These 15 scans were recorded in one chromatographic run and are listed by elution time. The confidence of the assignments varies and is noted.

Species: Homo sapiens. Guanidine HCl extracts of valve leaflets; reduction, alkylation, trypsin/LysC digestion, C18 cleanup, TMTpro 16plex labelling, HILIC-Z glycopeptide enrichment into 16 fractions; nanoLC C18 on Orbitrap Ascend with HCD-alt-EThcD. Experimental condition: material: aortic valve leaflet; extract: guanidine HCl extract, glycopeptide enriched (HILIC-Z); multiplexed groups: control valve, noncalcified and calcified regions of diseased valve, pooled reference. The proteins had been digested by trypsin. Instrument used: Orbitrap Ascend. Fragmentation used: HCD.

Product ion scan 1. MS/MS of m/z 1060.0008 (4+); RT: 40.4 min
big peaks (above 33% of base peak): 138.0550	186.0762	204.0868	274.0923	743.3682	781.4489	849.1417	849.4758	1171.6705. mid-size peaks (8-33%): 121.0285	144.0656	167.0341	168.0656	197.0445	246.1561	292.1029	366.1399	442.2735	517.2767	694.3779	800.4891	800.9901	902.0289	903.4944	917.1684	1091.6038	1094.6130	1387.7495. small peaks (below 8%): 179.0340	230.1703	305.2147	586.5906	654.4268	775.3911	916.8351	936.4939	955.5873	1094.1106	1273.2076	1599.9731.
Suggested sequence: [TMTpro]-HLVTTVPK[TMTpro]DPEAAEAR, carrying O-linked sugar of composition HexNAc2Hex2NeuAc4 (+1894.646 Da) at an undetermined site, probability 0.90
Measured neutral mass: 4235.974 Da
Assignments: 138.0550 -> HexNAc fragment oxonium, 144.0656 -> HexNAc fragment oxonium, 168.0656 -> HexNAc-2H2O oxonium, 186.0762 -> HexNAc-H2O oxonium, 204.0868 -> HexNAc oxonium, 246.1561 -> y2, 274.0923 -> NeuAc-H2O oxonium, 292.1029 -> NeuAc oxonium, 305.2147 -> whole tag, 366.1399 -> HexHexNAc oxonium, 442.2735 -> b1, 517.2767 -> y5, 654.4268 -> b3, 694.3779 -> y10²⁺, 743.3682 -> y7, 781.4489 -> Y0³⁺, 800.4891 -> b9²⁺, 800.9901 -> b9²⁺+i, 849.1417 -> Y1³⁺, 849.4758 -> Y1³⁺+i, 955.5873 -> b6, 1171.6705 -> Y0²⁺, 1273.2076 -> Y1²⁺, 1387.7495 -> y10, 1599.9731 -> b9

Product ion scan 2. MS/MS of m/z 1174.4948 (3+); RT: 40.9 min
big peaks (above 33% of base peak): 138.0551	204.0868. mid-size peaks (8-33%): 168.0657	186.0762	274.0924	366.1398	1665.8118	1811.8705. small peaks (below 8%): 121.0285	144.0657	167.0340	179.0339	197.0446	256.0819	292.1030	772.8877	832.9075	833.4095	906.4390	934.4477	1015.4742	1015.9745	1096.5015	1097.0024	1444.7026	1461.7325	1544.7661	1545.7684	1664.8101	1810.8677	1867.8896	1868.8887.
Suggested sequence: no reliable match
Measured neutral mass: 3520.463 Da

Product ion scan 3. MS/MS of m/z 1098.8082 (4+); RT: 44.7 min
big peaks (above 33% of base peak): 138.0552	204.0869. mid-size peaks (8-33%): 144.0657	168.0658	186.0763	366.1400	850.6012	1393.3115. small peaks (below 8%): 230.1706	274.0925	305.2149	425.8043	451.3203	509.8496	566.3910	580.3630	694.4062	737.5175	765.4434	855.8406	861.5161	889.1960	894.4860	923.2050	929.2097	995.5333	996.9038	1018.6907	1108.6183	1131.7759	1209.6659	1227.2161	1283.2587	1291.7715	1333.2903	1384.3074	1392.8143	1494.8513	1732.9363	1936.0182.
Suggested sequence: [TMTpro]-K[TMTpro]IPAINQTITEANEK[TMTpro] plus an N-glycan near 1810 Da; its composition is open, probability 0.90
Measured neutral mass: 4391.204 Da
Assignments: 138.0552 -> HexNAc fragment oxonium, 144.0657 -> HexNAc fragment oxonium, 168.0658 -> HexNAc-2H2O oxonium, 186.0763 -> HexNAc-H2O oxonium, 204.0869 -> HexNAc oxonium, 305.2149 -> whole tag, 366.1400 -> HexHexNAc oxonium, 425.8043 -> b2²⁺, 451.3203 -> y1, 509.8496 -> b4²⁺, 566.3910 -> b5²⁺, 580.3630 -> y2, 694.4062 -> y3, 737.5175 -> b1, 765.4434 -> y4, 850.6012 -> b2, 861.5161 -> Y0³⁺, 894.4860 -> y5, 929.2097 -> Y1³⁺, 995.5333 -> y6, 996.9038 -> Y2³⁺, 1018.6907 -> b4, 1108.6183 -> y7, 1131.7759 -> b5, 1209.6659 -> y8, 1291.7715 -> Y0²⁺, 1393.3115 -> Y1²⁺, 1494.8513 -> Y2²⁺, 1732.9363 -> y13

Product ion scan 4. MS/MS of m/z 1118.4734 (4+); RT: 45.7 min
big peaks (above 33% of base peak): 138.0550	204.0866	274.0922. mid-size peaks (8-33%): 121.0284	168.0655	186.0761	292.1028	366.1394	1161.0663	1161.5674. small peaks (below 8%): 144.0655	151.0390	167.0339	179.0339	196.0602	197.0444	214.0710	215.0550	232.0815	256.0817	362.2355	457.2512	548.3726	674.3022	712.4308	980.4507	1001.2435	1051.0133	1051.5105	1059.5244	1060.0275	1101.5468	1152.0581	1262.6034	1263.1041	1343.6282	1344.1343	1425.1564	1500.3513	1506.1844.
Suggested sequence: [TMTpro]-GPPGVNGTQGFQGC[Carbamidomethyl]PGQR plus an N-glycan near 2353 Da; its composition is open, probability 0.90
Measured neutral mass: 4469.864 Da
Assignments: 138.0550 -> HexNAc fragment oxonium, 144.0655 -> HexNAc fragment oxonium, 168.0655 -> HexNAc-2H2O oxonium, 186.0761 -> HexNAc-H2O oxonium, 204.0866 -> HexNAc oxonium, 362.2355 -> b1, 366.1394 -> HexHexNAc oxonium, 457.2512 -> y4, 674.3022 -> y6, 712.4308 -> b5, 1059.5244 -> Y0²⁺, 1060.0275 -> Y0²⁺+i, 1161.0663 -> Y1²⁺, 1161.5674 -> Y1²⁺+i, 1262.6034 -> Y2²⁺, 1263.1041 -> Y2²⁺+i, 1343.6282 -> Y3²⁺, 1344.1343 -> Y3²⁺+i

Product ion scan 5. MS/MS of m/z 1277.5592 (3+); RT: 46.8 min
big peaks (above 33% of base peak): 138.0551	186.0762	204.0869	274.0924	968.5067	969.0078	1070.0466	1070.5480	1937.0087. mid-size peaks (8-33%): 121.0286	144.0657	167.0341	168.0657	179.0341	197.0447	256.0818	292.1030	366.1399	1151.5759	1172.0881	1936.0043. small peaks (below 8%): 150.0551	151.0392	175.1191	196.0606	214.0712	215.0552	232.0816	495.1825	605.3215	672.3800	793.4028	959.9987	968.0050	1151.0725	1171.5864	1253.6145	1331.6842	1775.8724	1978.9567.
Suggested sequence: unassigned
Measured neutral mass: 3829.656 Da

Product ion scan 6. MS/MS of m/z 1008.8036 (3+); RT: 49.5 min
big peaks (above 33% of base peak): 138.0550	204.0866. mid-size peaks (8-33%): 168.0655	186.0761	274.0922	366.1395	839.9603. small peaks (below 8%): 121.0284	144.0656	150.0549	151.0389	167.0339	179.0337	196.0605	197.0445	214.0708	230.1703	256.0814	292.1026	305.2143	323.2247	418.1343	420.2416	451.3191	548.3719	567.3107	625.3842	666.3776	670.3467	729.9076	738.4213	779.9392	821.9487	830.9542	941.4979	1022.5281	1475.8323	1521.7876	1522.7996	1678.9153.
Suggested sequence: [TMTpro]-DFVN[Glycan:HexNAc3Hex4NeuAc1]ASSK[TMTpro], probability 0.90
Formula: C112[13C]14H204N16[15N]4O63
Calculated monoisotopic mass: 3023.3725 Da
Error: +5.4 ppm
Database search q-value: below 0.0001
Measured neutral mass: 3023.389 Da
Order not fixed by the main ion series: N4-A5
Assignments: 138.0550 -> HexNAc fragment oxonium, 144.0656 -> HexNAc fragment oxonium, 168.0655 -> HexNAc-2H2O oxonium, 186.0761 -> HexNAc-H2O oxonium, 204.0866 -> HexNAc oxonium, 274.0922 -> NeuAc-H2O oxonium, 292.1026 -> NeuAc oxonium, 305.2143 -> whole tag, 366.1395 -> HexHexNAc oxonium, 420.2416 -> b1, 451.3191 -> y1, 567.3107 -> b2, 625.3842 -> y3, 666.3776 -> b3, 738.4213 -> Y0²⁺, 839.9603 -> Y1²⁺, 941.4979 -> Y2²⁺, 1022.5281 -> Y3²⁺, 1475.8323 -> Y0, 1678.9153 -> Y1

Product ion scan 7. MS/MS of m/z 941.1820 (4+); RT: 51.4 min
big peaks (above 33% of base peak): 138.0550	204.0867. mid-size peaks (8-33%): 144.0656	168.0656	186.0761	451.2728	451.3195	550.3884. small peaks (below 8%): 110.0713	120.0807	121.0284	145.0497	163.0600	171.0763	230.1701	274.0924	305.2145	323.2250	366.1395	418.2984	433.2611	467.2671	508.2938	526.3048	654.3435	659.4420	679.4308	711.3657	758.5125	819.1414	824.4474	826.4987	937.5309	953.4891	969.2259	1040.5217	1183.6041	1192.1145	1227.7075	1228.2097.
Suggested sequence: none found
Measured neutral mass: 3760.699 Da

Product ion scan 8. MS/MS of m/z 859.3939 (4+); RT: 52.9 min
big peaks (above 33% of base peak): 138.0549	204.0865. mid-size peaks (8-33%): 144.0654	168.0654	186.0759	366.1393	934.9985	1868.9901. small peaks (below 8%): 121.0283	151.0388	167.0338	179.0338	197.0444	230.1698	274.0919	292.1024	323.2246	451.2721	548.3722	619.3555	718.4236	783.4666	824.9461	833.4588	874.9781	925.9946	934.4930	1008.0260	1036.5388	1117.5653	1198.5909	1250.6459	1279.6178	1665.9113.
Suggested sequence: unknown
Measured neutral mass: 3433.546 Da

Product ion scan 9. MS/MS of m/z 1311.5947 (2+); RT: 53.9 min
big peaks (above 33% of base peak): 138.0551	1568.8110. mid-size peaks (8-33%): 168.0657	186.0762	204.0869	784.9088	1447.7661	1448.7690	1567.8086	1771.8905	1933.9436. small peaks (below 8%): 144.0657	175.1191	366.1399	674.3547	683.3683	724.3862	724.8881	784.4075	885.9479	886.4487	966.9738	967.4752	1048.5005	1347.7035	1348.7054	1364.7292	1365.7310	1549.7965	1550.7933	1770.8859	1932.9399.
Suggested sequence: unknown
Measured neutral mass: 2621.175 Da

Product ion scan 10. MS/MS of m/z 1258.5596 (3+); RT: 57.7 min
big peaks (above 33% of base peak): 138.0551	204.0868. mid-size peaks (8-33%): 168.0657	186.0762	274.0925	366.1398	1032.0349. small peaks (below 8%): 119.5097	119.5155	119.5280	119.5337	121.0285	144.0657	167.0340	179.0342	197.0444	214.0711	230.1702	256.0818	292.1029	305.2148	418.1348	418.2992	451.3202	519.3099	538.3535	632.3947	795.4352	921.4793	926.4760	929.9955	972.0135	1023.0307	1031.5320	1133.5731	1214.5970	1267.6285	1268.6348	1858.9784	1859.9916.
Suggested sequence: [TMTpro]-LGN[Glycan:HexNAc4Hex5NeuAc1]WSAMPSC[Carbamidomethyl]K[TMTpro] at M+1, probability 0.90
Formula: C142[13C]14H252N22[15N]4O75S2
Calculated monoisotopic mass: 3771.6497 Da
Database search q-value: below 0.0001
Measured neutral mass: 3772.657 Da (M+1 peak)
Order not fixed by the main ion series: G2-A6, P8-C10
Assignments: 138.0551 -> HexNAc fragment oxonium, 144.0657 -> HexNAc fragment oxonium, 168.0657 -> HexNAc-2H2O oxonium, 186.0762 -> HexNAc-H2O oxonium, 204.0868 -> HexNAc oxonium, 274.0925 -> NeuAc-H2O oxonium, 292.1029 -> NeuAc oxonium, 305.2148 -> whole tag, 366.1398 -> HexHexNAc oxonium, 418.2992 -> b1, 451.3202 -> y1, 795.4352 -> y4, 926.4760 -> y5, 929.9955 -> Y0²⁺, 1031.5320 -> Y1²⁺, 1032.0349 -> Y1²⁺+i, 1858.9784 -> Y0, 1859.9916 -> Y0+i

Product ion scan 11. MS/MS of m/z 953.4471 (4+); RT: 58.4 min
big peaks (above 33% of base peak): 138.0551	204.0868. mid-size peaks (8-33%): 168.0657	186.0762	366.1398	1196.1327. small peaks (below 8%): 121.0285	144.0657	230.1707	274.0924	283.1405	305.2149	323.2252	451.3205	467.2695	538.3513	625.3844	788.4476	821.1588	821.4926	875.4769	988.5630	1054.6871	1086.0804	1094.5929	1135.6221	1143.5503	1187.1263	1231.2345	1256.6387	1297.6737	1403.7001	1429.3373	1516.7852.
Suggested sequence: [TMTpro]-N[Glycan:HexNAc4Hex5]ETYQLFLSYSSK[TMTpro], probability 0.90
Formula: C150[13C]14H258N22[15N]4O75
Calculated monoisotopic mass: 3809.7525 Da
Error: +1.8 ppm
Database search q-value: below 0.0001
Measured neutral mass: 3809.759 Da
Order not fixed by the main ion series: N1-L6
Assignments: 138.0551 -> HexNAc fragment oxonium, 144.0657 -> HexNAc fragment oxonium, 168.0657 -> HexNAc-2H2O oxonium, 186.0762 -> HexNAc-H2O oxonium, 204.0868 -> HexNAc oxonium, 305.2149 -> whole tag, 366.1398 -> HexHexNAc oxonium, 451.3205 -> y1, 538.3513 -> y2, 625.3844 -> y3, 788.4476 -> y4, 875.4769 -> y5, 988.5630 -> y6, 1094.5929 -> Y0²⁺, 1135.6221 -> y7, 1196.1327 -> Y1²⁺, 1297.6737 -> Y2²⁺

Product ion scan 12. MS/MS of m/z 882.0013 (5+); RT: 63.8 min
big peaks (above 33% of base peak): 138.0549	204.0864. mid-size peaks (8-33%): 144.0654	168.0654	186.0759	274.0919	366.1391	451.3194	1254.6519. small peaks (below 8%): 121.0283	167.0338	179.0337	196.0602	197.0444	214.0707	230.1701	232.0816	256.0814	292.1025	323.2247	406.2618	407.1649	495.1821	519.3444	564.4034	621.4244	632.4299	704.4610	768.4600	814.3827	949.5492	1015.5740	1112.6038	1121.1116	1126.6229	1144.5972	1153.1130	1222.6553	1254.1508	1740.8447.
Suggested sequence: [TMTpro]-TLLNASC[Carbamidomethyl]DNMLM[Oxidation]GIK[TMTpro] with an N-glycan of about 2101 Da, composition not settled, probability 0.90
Measured neutral mass: 4404.970 Da
Assignments: 138.0549 -> HexNAc fragment oxonium, 144.0654 -> HexNAc fragment oxonium, 168.0654 -> HexNAc-2H2O oxonium, 186.0759 -> HexNAc-H2O oxonium, 204.0864 -> HexNAc oxonium, 274.0919 -> NeuAc-H2O oxonium, 292.1025 -> NeuAc oxonium, 366.1391 -> HexHexNAc oxonium, 406.2618 -> b1, 451.3194 -> y1, 519.3444 -> b2, 564.4034 -> y2, 621.4244 -> y3, 632.4299 -> b3, 704.4610 -> y4-CH4SO, 768.4600 -> y4, 1126.6229 -> y7, 1153.1130 -> Y0²⁺, 1254.6519 -> Y1²⁺

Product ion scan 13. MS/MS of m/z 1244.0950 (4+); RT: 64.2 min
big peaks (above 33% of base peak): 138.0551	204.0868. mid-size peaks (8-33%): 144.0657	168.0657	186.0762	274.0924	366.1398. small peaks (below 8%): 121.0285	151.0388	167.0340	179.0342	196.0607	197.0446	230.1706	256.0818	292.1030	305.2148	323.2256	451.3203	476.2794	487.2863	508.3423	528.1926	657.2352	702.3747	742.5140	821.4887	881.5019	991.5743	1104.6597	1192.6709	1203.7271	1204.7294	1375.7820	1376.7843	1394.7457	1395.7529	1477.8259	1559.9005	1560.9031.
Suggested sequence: no peptide assigned
Measured neutral mass: 4972.351 Da

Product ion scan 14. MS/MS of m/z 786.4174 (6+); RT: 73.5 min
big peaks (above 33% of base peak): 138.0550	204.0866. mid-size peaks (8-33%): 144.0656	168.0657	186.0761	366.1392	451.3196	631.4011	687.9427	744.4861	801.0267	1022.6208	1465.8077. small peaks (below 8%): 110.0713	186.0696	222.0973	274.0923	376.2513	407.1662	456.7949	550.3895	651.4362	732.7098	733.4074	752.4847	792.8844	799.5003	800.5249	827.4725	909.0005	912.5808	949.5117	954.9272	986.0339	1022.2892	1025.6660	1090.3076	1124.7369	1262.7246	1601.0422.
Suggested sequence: [TMTpro]-APLGGVILVHLIIPGLNETTVK[TMTpro] plus an N-glycan near 1851 Da; its composition is open, probability 0.90
Measured neutral mass: 4712.461 Da
Assignments: 110.0713 -> H immonium, 138.0550 -> HexNAc fragment oxonium, 144.0656 -> HexNAc fragment oxonium, 168.0657 -> HexNAc-2H2O oxonium, 186.0761 -> HexNAc-H2O oxonium, 204.0866 -> HexNAc oxonium, 366.1392 -> HexHexNAc oxonium, 376.2513 -> b1, 451.3196 -> y1, 550.3895 -> y2, 631.4011 -> b10²⁺, 651.4362 -> y3, 687.9427 -> b11²⁺, 744.4861 -> b12²⁺, 752.4847 -> y4, 799.5003 -> b6, 801.0267 -> b13²⁺, 912.5808 -> b7, 954.9272 -> Y0³⁺, 1022.6208 -> Y1³⁺, 1025.6660 -> b8, 1090.3076 -> Y2³⁺, 1124.7369 -> b9, 1262.7246 -> y9, 1601.0422 -> b13

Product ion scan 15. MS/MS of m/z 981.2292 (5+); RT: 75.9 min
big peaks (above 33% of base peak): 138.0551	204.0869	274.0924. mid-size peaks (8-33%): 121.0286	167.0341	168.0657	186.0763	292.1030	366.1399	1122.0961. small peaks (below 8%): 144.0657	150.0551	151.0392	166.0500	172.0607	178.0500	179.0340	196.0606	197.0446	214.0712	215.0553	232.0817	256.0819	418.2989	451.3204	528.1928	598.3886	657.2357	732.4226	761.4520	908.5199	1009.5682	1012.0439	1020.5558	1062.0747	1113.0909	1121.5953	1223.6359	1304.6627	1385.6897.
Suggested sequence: [TMTpro]-LNAENN[Glycan:HexNAc5Hex6NeuAc3]ATFYFK[TMTpro] at M+1, probability 0.90
Formula: C191[13C]14H320N26[15N]4O105
Calculated monoisotopic mass: 4900.0974 Da
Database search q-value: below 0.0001
Measured neutral mass: 4901.110 Da (M+1 peak)
Order not fixed by the main ion series: N2-E4, N5-A7
Assignments: 138.0551 -> HexNAc fragment oxonium, 144.0657 -> HexNAc fragment oxonium, 168.0657 -> HexNAc-2H2O oxonium, 186.0763 -> HexNAc-H2O oxonium, 204.0869 -> HexNAc oxonium, 274.0924 -> NeuAc-H2O oxonium, 292.1030 -> NeuAc oxonium, 366.1399 -> HexHexNAc oxonium, 418.2989 -> b1, 451.3204 -> y1, 528.1928 -> Hex2HexNAc oxonium, 598.3886 -> y2, 657.2357 -> HexHexNAcNeuAc oxonium, 732.4226 -> b4, 761.4520 -> y3, 908.5199 -> y4, 1009.5682 -> y5, 1020.5558 -> Y0²⁺, 1122.0961 -> Y1²⁺, 1223.6359 -> Y2²⁺, 1304.6627 -> Y3²⁺, 1385.6897 -> Y4²⁺